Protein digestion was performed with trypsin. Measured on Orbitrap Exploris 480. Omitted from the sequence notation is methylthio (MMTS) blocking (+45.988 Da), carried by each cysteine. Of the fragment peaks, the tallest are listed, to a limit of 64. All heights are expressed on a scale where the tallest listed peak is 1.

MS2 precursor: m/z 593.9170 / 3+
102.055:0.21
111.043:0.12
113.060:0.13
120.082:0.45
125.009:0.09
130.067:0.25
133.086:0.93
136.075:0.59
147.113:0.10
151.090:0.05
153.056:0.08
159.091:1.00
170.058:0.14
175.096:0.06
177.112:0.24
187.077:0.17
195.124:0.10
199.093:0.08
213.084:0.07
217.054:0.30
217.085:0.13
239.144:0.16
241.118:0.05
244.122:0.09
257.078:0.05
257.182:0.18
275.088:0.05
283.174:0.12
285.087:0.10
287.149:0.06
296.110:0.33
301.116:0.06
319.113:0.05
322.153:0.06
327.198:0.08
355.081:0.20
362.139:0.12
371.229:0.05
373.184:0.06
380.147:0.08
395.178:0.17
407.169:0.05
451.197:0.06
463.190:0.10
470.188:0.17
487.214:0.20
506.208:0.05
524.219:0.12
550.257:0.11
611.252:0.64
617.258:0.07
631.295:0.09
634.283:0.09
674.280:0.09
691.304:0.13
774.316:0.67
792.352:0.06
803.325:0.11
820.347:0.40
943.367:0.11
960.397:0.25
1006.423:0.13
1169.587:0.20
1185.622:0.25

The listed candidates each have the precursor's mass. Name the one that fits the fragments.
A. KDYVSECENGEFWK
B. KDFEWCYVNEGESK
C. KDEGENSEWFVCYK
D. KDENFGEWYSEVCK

D

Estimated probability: 99%
Peak assignments: 147.113 [y1 +K], 296.110 [y2 +C], 395.178 [y3 +V], 524.219 [y4 +E], 611.252 [y5 +S], 774.316 [y6 +Y], 960.397 [y7 +W], 487.214 [b4], 634.283 [b5 +F], 691.304 [b6 +G], 820.347 [b7 +E], 1006.423 [b8 +W], 506.208 [y4-H2O], 943.367 [y7-NH3], 470.188 [b4-NH3], 617.258 [b5-NH3], 674.280 [b6-NH3], 803.325 [b7-NH3], 792.352 [a7], 380.147 [internal YSE], 102.055 [imm(E)], 120.082 [imm(F)], 136.075 [imm(Y)], 159.091 [imm(W)]